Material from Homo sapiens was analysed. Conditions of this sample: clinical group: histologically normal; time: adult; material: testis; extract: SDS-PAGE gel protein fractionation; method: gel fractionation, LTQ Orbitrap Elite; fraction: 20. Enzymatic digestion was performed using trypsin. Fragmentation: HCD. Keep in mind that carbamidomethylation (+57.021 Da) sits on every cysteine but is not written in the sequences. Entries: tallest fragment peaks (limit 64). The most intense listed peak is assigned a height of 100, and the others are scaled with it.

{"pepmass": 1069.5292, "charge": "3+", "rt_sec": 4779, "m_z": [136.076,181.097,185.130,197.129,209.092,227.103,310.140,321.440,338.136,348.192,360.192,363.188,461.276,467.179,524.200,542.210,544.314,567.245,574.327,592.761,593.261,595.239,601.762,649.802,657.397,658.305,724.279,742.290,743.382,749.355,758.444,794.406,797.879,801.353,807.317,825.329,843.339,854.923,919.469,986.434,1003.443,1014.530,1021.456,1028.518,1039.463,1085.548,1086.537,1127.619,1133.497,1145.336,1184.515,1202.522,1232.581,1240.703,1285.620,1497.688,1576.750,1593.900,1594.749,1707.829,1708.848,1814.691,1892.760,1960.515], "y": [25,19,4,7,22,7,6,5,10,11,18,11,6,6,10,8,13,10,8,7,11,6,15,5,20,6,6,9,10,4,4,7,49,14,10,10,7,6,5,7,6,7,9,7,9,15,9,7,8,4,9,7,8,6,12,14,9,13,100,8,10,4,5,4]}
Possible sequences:
1) [+42.0106]-SPEEGAETPVYLALLPPDAEGPHGQFVSEK (confidence 90%)
Calculated mass: 3205.5455 Da; Cleavages seen: 14 of 29; From protein: Carbonyl reductase [NADPH] 1 (CBR1, P16152); Residues: 243-272; Neutral mass: 3205.566 Da; Stretches of unproven order: S1-P2, E3-G5, A6-E7, P9-V10, L12-L14, P17-D18, A19-E20, P22-H23, G24-V27, S28-K30
What each peak is: 363.19: y3; 794.41: y7; 1028.52: y9; 1085.55: y10; 1285.62: y12; 1497.69: y14; 749.36: y14 2+; 1594.75: y15; 797.88: y15 2+; 1707.83: y16; 227.10: b2; 542.21: b5; 742.29: b7; 843.34: b8; 1039.46: b10; 1202.52: b11; 360.19: y6-H2O 2+; 1576.75: y15-H2O; 209.09: b2-H2O; 338.14: b3-H2O; 467.18: b4-H2O; 524.20: b5-H2O; 595.24: b6-H2O; 724.28: b7-H2O; 825.33: b8-H2O; 1021.46: b10-H2O; 1184.52: b11-H2O; 185.13: int. LA; 197.13: int. PV; 310.14: int. PPD; 348.19: int. YLA; 461.28: int. YLAL; 544.31: int. PVYLA; 567.25: int. PPDAEG; 657.40: int. PVYLAL; 136.08: imm. Y